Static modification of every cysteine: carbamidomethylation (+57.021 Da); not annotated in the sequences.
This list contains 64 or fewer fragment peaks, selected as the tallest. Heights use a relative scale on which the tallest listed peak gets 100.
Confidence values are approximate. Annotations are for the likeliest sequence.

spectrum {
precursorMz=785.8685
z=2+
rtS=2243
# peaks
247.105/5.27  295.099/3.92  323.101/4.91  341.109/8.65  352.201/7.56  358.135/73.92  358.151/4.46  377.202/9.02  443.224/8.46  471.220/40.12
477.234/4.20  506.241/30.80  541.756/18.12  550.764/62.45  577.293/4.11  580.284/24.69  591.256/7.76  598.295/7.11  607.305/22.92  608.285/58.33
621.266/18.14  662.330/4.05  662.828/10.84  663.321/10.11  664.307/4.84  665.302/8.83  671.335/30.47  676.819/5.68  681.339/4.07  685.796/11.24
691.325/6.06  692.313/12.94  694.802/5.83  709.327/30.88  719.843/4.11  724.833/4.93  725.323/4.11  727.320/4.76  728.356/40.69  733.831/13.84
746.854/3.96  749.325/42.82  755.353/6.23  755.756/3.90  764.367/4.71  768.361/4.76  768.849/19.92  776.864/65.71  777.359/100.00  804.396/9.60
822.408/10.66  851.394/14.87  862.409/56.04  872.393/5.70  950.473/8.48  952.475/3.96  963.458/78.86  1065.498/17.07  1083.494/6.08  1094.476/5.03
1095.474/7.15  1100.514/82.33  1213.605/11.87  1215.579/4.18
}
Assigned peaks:
y3: 377.202
y4: 506.241
y5: 621.266
y6: 749.325
y7: 862.409
y8: 963.458
y9: 1100.514
y9²⁺: 550.764
y10: 1213.605
y10²⁺: 607.305
y11²⁺: 671.335
y12²⁺: 728.356
b3: 358.135
b4: 471.220
b5: 608.285
b6: 709.327
b7: 822.408
b8: 950.473
b9: 1065.498
y9-NH3: 1083.494
y9-H2O²⁺: 541.756
y10-H2O²⁺: 598.295
y11-H2O²⁺: 662.330
y11-NH3²⁺: 662.828
y12-NH3²⁺: 719.843
b3-NH3: 341.109
b5-NH3: 591.256
b6-H2O: 691.325
b7-H2O: 804.396
a4: 443.224
a5: 580.284
precursor-H2O²⁺: 776.864
precursor-NH3²⁺: 777.359
int. IHT: 352.201
Candidate peptides: {"DNQIHTLQDEMAR": "99%"}
Calculated monoisotopic mass: 1569.7206 Da; Mass error: +1.2 ppm; Explained intensity: 83%; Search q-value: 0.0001

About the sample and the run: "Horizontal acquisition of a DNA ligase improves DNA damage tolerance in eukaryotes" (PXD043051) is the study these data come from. Derived from Adineta vaga. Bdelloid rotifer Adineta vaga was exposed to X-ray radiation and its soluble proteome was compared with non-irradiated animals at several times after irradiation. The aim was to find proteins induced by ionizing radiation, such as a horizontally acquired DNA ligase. Recorded for this sample: material: whole animal soluble protein extract. Protease used: trypsin. The peptides were measured on timsTOF Pro.